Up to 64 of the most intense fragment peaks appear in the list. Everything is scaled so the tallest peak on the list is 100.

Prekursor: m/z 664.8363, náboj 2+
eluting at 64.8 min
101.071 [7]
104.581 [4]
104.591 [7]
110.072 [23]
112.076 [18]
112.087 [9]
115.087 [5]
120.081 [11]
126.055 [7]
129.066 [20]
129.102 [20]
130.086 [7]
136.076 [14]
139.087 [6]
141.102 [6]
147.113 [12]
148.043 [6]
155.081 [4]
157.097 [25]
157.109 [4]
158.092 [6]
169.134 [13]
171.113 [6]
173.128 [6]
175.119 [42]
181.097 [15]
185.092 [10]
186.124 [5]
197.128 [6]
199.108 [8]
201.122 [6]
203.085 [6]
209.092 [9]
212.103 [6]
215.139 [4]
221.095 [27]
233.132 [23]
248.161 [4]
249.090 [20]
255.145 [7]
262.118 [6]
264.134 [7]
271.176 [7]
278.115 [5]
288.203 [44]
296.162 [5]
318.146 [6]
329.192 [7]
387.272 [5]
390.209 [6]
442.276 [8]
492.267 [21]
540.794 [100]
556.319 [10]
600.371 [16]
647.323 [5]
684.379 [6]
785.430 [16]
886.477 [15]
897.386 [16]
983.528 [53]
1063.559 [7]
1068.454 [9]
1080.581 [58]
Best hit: M(+15.99)TPPTTQNGPLR
How sure: firm
Formula: C55H93N17O19S; Monoisotopic mass: 1327.6554 Da; Precursor mass error: +2.0 ppm; Cleavages seen: 9 of 11; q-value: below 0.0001; Protein match: Ornithine carbamoyltransferase (argF, Q7WKW6); Position in protein: 1-12; Order not fixed by the main ion series: M1-T2, G9-P10
Peak labels:
ion	m/z
y10^2	540.794
y10	1080.581
y9	983.528
y2	288.203
y1	175.119
a2	221.095
y9^2	492.267
b2	249.090
y7	785.430
y8	886.477
int TP-H2O	181.097
b2-CH4SO	185.092
y5	556.319
Imm-R-NH3	112.087
int TP	199.108
y4	442.276
y10-NH3	1063.559
Imm-Q	101.071
y2-NH3	271.176
y1-NH3	158.092
y6	684.379
int TP-CO	171.113
a3	318.146
int TPP	296.162
y1-H2O	157.109
int GP	155.081

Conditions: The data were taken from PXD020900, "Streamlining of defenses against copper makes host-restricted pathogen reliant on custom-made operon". The sample derives from Bordetella bronchiseptica. Sample conditions: material: cells; medium: Stainer-Scholte medium. Proteins were subjected to digestion with trypsin. Note that the instrument was Q Exactive.